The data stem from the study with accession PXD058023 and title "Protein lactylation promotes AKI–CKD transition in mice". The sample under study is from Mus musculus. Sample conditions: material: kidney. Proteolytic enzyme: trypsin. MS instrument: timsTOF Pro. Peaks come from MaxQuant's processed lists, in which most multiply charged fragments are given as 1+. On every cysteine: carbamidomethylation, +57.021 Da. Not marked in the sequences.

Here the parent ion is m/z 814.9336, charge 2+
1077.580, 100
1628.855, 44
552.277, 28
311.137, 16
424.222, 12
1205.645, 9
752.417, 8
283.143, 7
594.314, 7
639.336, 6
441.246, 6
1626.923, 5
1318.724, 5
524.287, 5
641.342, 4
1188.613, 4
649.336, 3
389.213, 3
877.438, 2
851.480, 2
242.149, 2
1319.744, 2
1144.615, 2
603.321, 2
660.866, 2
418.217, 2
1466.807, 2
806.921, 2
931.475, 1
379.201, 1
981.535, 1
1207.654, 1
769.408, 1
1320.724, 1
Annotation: 1077.580 is y8; 1628.855 is p; 552.277 is b4; 311.137 is b2; 424.222 is b3; 1205.645 is y9; 752.417 is y5; 283.143 is a2; 594.314 is y9-H2O++; 639.336 is y4; 1318.724 is y10; 524.287 is a4; 1188.613 is y9-NH3; 649.336 is b5; 877.438 is b7; 851.480 is y6; 242.149 is LQ internal; 603.321 is y9++
Ranking:
- YFLQPEVLDK(+86.04)YK (85%)
- other (15%)
Mods: hydroxyisobutyrylation on K10
Chemical formula: C79H117N15O22
Theoretical neutral mass: 1627.8498 Da
Explained intensity: 88%
Bond coverage: 7 of 11
Source protein: Neutral cholesterol ester hydrolase 1 (Nceh1, Q8BLF1)
Protein positions: 168-179
Observed mass: 1627.853 Da